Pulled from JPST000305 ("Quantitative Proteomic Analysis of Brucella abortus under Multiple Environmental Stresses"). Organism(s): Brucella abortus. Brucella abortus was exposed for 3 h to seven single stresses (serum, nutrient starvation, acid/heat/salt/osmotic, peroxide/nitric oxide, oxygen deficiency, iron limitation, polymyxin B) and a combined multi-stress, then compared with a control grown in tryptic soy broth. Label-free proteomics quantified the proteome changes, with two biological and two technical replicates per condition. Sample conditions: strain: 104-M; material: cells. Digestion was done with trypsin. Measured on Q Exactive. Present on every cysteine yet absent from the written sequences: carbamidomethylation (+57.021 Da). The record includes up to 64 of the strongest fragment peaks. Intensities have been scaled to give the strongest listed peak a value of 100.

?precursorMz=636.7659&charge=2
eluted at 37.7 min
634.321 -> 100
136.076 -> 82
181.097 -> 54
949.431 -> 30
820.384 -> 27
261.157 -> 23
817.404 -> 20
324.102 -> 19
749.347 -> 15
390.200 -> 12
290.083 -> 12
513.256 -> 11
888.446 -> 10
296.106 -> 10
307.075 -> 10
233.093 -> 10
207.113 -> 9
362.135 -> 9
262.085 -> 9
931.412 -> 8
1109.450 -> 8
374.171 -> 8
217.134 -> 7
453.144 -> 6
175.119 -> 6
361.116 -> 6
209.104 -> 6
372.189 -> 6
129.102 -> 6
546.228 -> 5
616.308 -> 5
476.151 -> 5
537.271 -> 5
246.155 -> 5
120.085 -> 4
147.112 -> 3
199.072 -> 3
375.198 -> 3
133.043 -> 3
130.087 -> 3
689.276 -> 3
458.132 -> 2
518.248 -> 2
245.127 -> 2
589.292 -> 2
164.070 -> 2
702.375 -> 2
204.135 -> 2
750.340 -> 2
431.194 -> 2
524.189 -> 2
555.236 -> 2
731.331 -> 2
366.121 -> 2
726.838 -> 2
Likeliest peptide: YCEADPFEGGK (secure)
Molecular formula: C55H77N13O20S | Share of listed intensity explained: 70% | Source protein: Phosphoribosylformylglycinamidine synthase subunit PurL (purL, Q57DR8) | Location: 463-473 | Taxon: Brucella abortus | Observed mass: 1271.517 Da | Stretches of unproven order: none
Fragment matches: 129.102 -> y1-H2O; 130.087 -> y1-NH3; 133.043 -> imm(C(cam)); 136.076 -> imm(Y); 147.112 -> y1; 204.135 -> y2; 217.134 -> int. PF-CO; 245.127 -> int. PF; 261.157 -> y3; 262.085 -> int. CE-CO; 290.083 -> int. CE; 296.106 -> a2; 324.102 -> b2; 361.116 -> int. CEA; 372.189 -> y4-H2O; 374.171 -> int. PFE; 390.200 -> y4; 431.194 -> int. ADPF; 453.144 -> b3; 524.189 -> b4; 537.271 -> y5; 546.228 -> y10-H2O++; 555.236 -> y10++; 616.308 -> y6-H2O; 634.321 -> y6; 731.331 -> y7-H2O; 749.347 -> y7; 820.384 -> y8; 931.412 -> y9-H2O; 949.431 -> y9; 1109.450 -> y10